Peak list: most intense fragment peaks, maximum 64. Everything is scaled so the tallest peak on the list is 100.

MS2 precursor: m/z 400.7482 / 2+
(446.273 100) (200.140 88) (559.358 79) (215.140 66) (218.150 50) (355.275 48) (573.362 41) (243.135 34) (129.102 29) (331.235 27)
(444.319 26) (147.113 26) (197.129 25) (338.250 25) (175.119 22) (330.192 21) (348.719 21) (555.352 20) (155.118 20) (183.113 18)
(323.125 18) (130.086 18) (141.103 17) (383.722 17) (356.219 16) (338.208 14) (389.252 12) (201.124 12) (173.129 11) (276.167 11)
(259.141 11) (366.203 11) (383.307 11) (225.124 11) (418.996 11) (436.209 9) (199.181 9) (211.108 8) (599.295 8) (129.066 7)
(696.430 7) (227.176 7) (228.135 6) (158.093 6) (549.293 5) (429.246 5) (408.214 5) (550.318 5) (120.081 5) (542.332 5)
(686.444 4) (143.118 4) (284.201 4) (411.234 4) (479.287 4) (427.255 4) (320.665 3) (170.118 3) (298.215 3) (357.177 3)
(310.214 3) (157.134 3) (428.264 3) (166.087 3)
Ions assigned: y1-H2O = 129.102, y1-NH3 = 130.086, y1 = 147.113, a2 = 200.140, y2-NH3 = 201.124, b2-NH3 = 211.108, y2 = 218.150, b2 = 228.135, internal LLA = 298.215, y3 = 331.235, b3 = 357.177, internal ELLA = 427.255, y4 = 444.319, y5-H2O = 555.352, y5 = 573.362, y6 = 686.444
Best match: NIELLAK
Posterior probability: 0.99
Mods: none
Molecular formula: C36H65N9O11
Precursor error: +1.9 ppm
Intensity explained: 32%
Backbone bonds with an ion: 6 of 6
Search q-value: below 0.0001
Species: Mycobacterium tuberculosis
Precursor neutral mass: 799.482 Da
Probable second peptide in the scan: EILGLTR (2+), giving y1 = 175.119, b2 = 243.135, y2 = 276.167, b3 = 356.219, y3 = 389.252, y4 = 446.273, y5 = 559.358

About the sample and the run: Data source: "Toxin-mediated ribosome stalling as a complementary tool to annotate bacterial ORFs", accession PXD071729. Sample origin: Mycobacterium tuberculosis H37Rv. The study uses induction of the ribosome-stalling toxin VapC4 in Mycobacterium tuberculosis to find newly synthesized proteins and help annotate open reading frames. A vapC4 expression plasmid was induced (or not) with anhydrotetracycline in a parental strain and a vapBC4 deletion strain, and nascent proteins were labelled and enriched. The digestion used trypsin. These spectra were measured on Orbitrap Eclipse.